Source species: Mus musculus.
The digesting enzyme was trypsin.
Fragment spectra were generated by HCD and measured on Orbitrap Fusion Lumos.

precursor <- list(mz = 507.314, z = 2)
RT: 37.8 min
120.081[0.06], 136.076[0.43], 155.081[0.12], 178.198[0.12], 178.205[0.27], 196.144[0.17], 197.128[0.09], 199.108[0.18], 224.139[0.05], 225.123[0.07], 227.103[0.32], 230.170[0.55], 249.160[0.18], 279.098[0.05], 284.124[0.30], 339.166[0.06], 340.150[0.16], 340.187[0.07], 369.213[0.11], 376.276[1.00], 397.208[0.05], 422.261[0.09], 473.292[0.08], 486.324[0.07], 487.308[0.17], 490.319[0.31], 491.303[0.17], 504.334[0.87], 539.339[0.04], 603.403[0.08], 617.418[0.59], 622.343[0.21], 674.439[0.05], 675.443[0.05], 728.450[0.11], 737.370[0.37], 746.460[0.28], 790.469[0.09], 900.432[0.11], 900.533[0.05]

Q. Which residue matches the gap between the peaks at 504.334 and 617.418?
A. The match is leucine or isoleucine (L/I): gap 113.084, residue mass 113.084.

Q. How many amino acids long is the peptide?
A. Residues: 7.

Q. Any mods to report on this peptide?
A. Modified: yes (a TMT 6/10/11-plex tag on K7).

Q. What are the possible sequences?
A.
- IGPEIQK[TMT6plex] [firm]

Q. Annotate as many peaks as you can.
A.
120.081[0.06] none, 136.076[0.43] none, 155.081[0.12] none, 178.198[0.12] none, 178.205[0.27] none, 196.144[0.17] none, 197.128[0.09] none, 199.108[0.18] none, 224.139[0.05] none, 225.123[0.07] none, 227.103[0.32] none, 230.170[0.55] tag ion, 249.160[0.18] none, 279.098[0.05] none, 284.124[0.30] internal-GPE, 339.166[0.06] none, 340.150[0.16] none, 340.187[0.07] internal-PEI, 369.213[0.11] a4, 376.276[1.00] y1, 397.208[0.05] b4, 422.261[0.09] y5++, 473.292[0.08] none, 486.324[0.07] y2-H2O, 487.308[0.17] y2-NH3, 490.319[0.31] none, 491.303[0.17] none, 504.334[0.87] y2, 539.339[0.04] none, 603.403[0.08] none, 617.418[0.59] y3, 622.343[0.21] none, 674.439[0.05] none, 675.443[0.05] none, 728.450[0.11] y4-H2O, 737.370[0.37] none, 746.460[0.28] y4, 790.469[0.09] none, 900.432[0.11] none, 900.533[0.05] y6

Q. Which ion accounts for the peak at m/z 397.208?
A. The m/z 397.208 peak is b4, meaning the first 4 residues (IGPE), charge 1+.

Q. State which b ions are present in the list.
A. b4.